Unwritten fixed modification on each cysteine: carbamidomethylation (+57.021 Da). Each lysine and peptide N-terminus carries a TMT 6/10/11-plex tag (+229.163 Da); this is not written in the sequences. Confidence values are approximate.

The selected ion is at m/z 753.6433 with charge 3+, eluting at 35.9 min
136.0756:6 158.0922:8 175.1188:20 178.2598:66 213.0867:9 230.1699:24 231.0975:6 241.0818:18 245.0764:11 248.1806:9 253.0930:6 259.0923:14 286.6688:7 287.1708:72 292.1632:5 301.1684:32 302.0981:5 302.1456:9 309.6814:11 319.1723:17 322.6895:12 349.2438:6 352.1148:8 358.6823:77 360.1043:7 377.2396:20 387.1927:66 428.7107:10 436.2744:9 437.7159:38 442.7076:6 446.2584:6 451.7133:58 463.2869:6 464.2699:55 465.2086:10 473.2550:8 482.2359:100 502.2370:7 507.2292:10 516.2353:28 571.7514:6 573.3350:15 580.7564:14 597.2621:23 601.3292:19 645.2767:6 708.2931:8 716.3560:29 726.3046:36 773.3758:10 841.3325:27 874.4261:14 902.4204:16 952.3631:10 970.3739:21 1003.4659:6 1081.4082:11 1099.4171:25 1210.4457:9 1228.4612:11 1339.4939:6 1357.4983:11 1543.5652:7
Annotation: y1 = 175.1188, y3 = 319.1723, y4 = 482.2359, y5 = 597.2621, y6 = 726.3046, y7 = 841.3325, y8 = 970.3739, y9 = 1099.4171, y10 = 1228.4612, y11 = 1357.4983, y13 = 1543.5652, b1 = 377.2396, b2 = 464.2699, b3 = 601.3292, b3++ = 301.1684, b4 = 716.3560, b4++ = 358.6823, b5 = 773.3758, b5++ = 387.1927, b6 = 902.4204, b6++ = 451.7133, b7++ = 516.2353, b8++ = 580.7564, b9++ = 645.2767, y1-NH3 = 158.0922, y3-NH3 = 302.1456, y4-NH3 = 465.2086, y6-H2O = 708.2931, y8-H2O = 952.3631, y9-H2O = 1081.4082, y10-H2O = 1210.4457, y11-H2O = 1339.4939, b2-H2O = 446.2584, b3-H2O++ = 292.1632, b6-H2O++ = 442.7076, b7-H2O++ = 507.2292, b8-H2O++ = 571.7514, a1 = 349.2438, a2 = 436.2744, a3 = 573.3350, a6 = 874.4261, internal-EE-CO = 231.0975, internal-EE-H2O = 241.0818, internal-ED = 245.0764, internal-HD = 253.0930, internal-EE = 259.0923, internal-DGE = 302.0981, internal-DED = 360.1043, imm. Y = 136.0756, cleaved tag = 230.1699
Plausible peptides:
#1 FSHDGEEEEEDEDYGSR - very strong
Modifications: only the fixed ones
Chemical formula: C90[13C]4H132N23[15N]O41
Explained intensity: 78%
Bonds covered: 15 of 16
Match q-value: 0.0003
From protein: Zinc finger CCCH domain-containing protein 14 (Zc3h14, A0A8C2M7M1)
Position in protein: 308-324
Protein's organism: Cricetulus griseus
Observed mass: 2257.908 Da
Order not shown by the fragments: G15-S16

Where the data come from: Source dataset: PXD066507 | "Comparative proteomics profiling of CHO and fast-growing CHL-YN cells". The sample originates from Cricetulus griseus. Recorded for this sample: tmt channels: CHO-K1-IgG cells, CHL-YN-IgG cells, lung tissue (triplicates); fraction: 23. enzyme=trypsin. MS instrument: Orbitrap Fusion Lumos | fragmentation: HCD.